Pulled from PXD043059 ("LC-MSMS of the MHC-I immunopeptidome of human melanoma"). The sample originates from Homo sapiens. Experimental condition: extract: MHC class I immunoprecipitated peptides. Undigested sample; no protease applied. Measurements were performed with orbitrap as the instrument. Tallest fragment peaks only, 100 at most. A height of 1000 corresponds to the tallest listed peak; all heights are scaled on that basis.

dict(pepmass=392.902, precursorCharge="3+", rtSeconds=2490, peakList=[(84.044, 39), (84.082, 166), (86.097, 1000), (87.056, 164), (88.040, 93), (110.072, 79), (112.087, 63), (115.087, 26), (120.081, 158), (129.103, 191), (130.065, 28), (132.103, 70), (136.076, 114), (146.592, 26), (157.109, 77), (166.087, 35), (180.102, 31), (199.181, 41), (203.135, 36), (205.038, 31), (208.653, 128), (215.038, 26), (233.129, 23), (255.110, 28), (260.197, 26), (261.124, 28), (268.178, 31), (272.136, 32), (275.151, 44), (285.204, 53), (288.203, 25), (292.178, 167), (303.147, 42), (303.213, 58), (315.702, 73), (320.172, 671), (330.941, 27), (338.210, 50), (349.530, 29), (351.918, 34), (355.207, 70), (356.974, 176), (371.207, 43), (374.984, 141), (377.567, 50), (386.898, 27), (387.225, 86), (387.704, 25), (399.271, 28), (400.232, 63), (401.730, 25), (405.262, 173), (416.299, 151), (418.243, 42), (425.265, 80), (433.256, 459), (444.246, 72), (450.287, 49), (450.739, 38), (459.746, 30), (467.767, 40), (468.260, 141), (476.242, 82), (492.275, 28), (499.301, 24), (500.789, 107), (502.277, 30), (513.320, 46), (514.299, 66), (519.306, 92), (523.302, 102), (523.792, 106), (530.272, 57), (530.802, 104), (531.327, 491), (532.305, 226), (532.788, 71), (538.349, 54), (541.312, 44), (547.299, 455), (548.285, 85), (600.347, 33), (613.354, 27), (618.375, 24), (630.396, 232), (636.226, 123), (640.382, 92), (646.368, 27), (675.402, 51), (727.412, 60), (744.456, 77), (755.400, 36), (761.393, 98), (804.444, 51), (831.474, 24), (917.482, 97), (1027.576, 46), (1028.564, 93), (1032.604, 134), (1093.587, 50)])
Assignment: RYLNVDRKL (confidence 99%)
Modifications: none | Molecular formula: C52H89N17O14 | Matched intensity: 60% | Backbone bonds with an ion: 7 of 8 | Protein match: Outer dynein arm-docking complex subunit 1 (ODAD1, Q96M63) | Stretches of unproven order: R1-Y2
Labelled peaks: 132.103 is y1 | 260.197 is y2 | 416.299 is y3 | 208.653 is y3^2+ | 531.327 is y4 | 630.396 is y5 | 315.702 is y5^2+ | 320.172 is b2 | 433.256 is b3 | 547.299 is b4 | 646.368 is b5 | 761.393 is b6 | 523.302 is b8^2+ | 399.271 is y3-NH3 | 513.320 is y4-H2O | 514.299 is y4-NH3 | 727.412 is y6-NH3 | 502.277 is y8-NH3^2+ | 303.147 is b2-NH3 | 530.272 is b4-NH3 | 450.739 is b7-NH3^2+ | 1027.576 is b8-H2O | 1028.564 is b8-NH3 | 292.178 is a2 | 405.262 is a3 | 519.306 is a4 | 618.375 is a5 | 386.898 is precursor-H2O^3+ | 387.225 is precursor-NH3^3+ | 272.136 is int DR | 285.204 is int RK | 371.207 is int VDR | 400.232 is int DRK | 499.301 is int VDRK | 84.082 is immonium K-NH3 | 86.097 is immonium L/I | 87.056 is immonium N | 88.040 is immonium D | 112.087 is immonium R-NH3 | 136.076 is immonium Y